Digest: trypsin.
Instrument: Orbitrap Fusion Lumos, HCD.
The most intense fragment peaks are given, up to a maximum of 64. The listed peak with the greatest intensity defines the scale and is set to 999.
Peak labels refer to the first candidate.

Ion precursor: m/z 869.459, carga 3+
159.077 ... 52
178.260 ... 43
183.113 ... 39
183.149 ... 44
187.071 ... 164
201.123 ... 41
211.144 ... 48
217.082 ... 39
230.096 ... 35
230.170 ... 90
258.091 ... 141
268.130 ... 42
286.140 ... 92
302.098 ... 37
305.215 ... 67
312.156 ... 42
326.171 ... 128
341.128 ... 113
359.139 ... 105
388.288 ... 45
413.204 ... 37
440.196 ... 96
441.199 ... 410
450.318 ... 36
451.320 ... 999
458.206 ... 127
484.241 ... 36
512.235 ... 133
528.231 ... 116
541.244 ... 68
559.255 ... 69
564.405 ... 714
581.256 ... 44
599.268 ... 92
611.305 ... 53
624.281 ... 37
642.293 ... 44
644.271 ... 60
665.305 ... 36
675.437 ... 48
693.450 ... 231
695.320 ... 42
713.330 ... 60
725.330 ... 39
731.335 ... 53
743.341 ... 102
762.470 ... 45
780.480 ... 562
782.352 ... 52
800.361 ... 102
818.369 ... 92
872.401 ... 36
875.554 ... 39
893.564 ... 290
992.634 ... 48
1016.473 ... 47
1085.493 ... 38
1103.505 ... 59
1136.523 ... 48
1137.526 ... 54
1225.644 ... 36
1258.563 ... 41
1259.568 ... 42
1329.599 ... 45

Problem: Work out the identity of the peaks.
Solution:
- y1+ +K(tmtpro), 451.32
- y2+ +L, 564.41
- y3+ +E, 693.45
- y4+ +S, 780.48
- y5+ +L, 893.56
- y6+ +V, 992.63
- b2+ +GE, 187.07
- b3+ +V, 286.14
- b6+ +PC(cam)T, 644.27
- b7+ +V, 743.34
- b10+ +TTA, 1016.47
- b11+ +S, 1103.51
- y3-H2O+, 675.44
- y4-H2O+, 762.47
- y5-H2O+, 875.55
- b3-H2O+, 268.13
- b7-H2O+, 725.33
- b11-H2O+, 1085.49
- a2+, 159.08
- internal TV-H2O, 183.11
- internal PL-CO, 183.15
- internal TV, 201.12
- internal PL, 211.14
- internal SE, 217.08
- internal PC(cam)-CO, 230.10
- internal PC(cam), 258.09
- internal DDA, 302.10
- internal EVP, 326.17
- internal PC(cam)T-H2O, 341.13
- internal PC(cam)T, 359.14
- internal SPLD, 413.20
- internal PLDD, 441.20
- internal VPC(cam)T, 458.21
- internal PLDDA, 512.24
- internal PC(cam)TVT, 559.26
- internal PLDDAV, 611.31
- tag ion, 305.22

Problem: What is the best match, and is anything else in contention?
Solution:
* GEVPC(cam)TVTTASPLDDAVLSELK(tmtpro) [99%]